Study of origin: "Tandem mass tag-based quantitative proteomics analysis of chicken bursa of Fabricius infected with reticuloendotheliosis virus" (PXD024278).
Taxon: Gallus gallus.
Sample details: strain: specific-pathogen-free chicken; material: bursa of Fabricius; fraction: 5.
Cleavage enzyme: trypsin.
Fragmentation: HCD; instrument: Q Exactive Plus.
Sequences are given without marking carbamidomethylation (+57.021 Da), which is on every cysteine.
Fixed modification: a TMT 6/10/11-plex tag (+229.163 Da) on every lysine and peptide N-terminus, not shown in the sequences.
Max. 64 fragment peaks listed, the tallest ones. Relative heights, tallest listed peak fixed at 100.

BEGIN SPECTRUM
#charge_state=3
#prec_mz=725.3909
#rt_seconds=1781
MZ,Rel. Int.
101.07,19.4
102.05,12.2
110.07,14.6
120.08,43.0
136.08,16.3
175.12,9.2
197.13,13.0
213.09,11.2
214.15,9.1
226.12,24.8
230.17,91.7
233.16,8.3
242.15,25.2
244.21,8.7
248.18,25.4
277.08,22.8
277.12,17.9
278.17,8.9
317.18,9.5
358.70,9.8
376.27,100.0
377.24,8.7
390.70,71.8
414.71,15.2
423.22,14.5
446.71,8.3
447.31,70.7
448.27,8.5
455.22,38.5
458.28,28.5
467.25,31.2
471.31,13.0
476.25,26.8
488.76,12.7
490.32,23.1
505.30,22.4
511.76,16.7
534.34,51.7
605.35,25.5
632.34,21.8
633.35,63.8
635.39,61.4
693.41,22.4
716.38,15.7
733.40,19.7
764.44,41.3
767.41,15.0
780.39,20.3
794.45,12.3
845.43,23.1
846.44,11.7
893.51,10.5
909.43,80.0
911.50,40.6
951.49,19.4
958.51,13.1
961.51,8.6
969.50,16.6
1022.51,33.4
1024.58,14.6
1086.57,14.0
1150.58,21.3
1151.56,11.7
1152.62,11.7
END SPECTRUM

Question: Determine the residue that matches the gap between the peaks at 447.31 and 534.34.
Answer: The separation is 87.03, consistent with serine (S) at residue mass 87.03.

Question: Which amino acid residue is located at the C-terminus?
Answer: Lysine, symbol K.

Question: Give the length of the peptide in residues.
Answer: 15 residues long.

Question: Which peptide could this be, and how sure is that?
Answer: FAGQM[+15.9949]EIQLFETSAK, probability 99%

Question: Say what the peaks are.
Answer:
101.07: immonium Q
102.05: immonium E
120.08: immonium F
214.15: internal-IQ-CO
230.17: whole tag
242.15: internal-IQ
277.08: internal-M[+15.9949]E
277.12: internal-FE
376.27: y1+
377.24: b1+
447.31: y2+
448.27: b2+
505.30: b3+
534.34: y3+
633.35: b4+
635.39: y4+
716.38: b5-CH4SO+
764.44: y5+
780.39: b5+
845.43: b6-CH4SO+
893.51: y6-H2O+
909.43: b6+
911.50: y6+
958.51: b7-CH4SO+
1022.51: b7+
1024.58: y7+
1086.57: b8-CH4SO+
1150.58: b8+